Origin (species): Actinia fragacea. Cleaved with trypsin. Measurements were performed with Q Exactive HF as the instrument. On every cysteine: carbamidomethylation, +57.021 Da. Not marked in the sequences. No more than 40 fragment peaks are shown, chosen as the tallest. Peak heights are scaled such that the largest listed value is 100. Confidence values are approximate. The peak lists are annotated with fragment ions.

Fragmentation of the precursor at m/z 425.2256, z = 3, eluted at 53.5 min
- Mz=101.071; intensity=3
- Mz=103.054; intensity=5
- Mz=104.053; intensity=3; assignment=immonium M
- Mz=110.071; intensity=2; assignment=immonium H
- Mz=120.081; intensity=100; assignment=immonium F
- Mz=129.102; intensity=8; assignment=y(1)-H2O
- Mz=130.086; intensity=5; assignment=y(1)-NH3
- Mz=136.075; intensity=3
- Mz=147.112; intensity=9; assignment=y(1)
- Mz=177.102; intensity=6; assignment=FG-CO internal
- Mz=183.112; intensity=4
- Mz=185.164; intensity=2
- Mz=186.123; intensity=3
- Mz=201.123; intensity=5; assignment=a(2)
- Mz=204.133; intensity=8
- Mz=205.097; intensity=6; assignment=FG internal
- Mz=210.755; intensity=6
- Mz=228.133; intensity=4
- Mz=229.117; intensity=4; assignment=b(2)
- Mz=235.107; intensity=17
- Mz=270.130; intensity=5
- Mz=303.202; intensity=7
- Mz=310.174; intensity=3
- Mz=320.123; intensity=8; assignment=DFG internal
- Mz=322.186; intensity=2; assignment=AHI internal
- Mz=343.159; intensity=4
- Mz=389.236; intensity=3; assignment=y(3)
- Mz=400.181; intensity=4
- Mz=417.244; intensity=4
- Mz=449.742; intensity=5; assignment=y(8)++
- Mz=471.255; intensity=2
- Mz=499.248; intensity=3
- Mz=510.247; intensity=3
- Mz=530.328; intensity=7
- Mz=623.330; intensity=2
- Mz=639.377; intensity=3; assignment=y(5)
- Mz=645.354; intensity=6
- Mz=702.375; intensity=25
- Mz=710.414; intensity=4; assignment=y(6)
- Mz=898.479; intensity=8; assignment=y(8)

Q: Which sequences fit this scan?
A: IDFGMAHILEK
Certainty: 99%

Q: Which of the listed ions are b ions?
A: b2.